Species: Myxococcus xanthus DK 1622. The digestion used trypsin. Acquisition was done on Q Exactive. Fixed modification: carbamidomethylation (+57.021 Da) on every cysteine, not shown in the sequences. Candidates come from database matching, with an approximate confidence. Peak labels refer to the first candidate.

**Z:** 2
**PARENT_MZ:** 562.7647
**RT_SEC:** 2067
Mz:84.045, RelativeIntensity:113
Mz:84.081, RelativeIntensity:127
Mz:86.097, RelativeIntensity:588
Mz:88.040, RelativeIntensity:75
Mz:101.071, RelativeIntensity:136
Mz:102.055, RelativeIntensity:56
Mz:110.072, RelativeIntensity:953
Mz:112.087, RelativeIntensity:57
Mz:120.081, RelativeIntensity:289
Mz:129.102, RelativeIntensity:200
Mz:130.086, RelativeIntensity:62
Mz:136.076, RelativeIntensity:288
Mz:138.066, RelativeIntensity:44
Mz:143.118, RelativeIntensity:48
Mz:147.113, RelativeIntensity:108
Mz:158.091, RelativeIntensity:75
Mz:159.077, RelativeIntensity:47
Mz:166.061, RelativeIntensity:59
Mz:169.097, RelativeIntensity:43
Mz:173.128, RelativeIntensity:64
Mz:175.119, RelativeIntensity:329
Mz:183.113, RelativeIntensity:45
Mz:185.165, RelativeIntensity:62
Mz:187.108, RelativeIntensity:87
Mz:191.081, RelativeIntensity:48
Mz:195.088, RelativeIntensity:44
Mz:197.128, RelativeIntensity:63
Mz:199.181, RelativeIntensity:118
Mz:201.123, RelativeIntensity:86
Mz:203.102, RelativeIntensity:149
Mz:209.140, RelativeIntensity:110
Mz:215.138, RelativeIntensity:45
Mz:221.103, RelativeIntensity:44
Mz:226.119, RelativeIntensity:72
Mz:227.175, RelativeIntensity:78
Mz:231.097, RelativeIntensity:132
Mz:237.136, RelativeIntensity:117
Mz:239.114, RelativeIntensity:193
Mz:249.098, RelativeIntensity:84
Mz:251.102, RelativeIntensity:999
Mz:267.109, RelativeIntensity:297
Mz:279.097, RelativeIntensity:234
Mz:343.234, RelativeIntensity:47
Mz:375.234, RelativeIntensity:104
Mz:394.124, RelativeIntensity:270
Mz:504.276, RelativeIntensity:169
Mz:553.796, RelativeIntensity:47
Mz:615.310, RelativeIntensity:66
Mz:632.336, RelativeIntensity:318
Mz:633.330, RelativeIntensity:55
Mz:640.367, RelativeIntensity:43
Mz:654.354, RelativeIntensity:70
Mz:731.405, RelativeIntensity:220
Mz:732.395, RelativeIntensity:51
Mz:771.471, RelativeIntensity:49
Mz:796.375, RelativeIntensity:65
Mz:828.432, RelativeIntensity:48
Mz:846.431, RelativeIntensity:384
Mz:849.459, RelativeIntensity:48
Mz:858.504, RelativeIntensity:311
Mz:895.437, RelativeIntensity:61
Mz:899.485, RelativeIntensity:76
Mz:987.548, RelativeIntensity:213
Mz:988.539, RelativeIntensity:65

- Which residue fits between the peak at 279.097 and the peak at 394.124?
  The residue mass of aspartate (D) is 115.027, which matches the gap of 115.027.

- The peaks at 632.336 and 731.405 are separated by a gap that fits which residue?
  Taking the difference yields 99.069, in agreement with valine (V), residue mass 99.068.

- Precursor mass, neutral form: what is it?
  M = (m/z − 1.00728) × 2 = 1123.515 Da.

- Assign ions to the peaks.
    84.045 imm(E-H2O)
  86.097 imm(L/I)
  88.040 a1
  101.071 imm(Q)
  102.055 imm(E)
  112.087 imm(R-NH3)
  136.076 imm(Y)
  158.091 y1-NH3
  173.128 int(SL-CO)
  175.119 y1
  183.113 int(SL-H2O)
  201.123 int(SL)
  251.102 a2
  279.097 b2
  375.234 y3
  394.124 b3
  504.276 y4
  615.310 y5-NH3
  632.336 y5
  731.405 y6
  846.431 y7

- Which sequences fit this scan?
  DYDVQESLR - confident, 99%